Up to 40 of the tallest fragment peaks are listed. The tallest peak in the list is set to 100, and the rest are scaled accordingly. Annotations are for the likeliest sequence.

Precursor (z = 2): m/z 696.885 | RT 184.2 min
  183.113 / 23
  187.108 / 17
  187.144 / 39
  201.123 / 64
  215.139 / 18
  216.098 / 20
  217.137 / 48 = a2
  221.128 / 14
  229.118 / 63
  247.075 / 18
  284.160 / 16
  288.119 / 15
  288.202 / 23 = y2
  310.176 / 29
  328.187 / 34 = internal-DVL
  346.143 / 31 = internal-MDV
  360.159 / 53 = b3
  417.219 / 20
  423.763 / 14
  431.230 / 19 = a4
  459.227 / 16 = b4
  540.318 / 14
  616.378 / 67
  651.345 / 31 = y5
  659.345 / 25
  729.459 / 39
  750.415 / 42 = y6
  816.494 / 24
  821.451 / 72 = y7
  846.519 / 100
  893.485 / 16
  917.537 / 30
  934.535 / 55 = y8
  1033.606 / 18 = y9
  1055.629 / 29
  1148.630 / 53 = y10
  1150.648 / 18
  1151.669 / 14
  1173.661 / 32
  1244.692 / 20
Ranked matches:
1. IMDVLAVFESIR (confidence 0.90)
PTMs: none
Elemental formula: C63H105N15O18S
Theoretical neutral mass: 1391.7483 Da
Matched intensity: 38%
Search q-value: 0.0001
Protein's organism: Chlorobaculum tepidum
Precursor neutral mass: 1391.755 Da

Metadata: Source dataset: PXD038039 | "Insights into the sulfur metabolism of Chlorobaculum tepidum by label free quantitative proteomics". Derived from Chlorobaculum tepidum TLS. The sample: material: whole cell lysate; time: 40 hours post incubation. The proteins were cleaved with trypsin. Fragmented by HCD.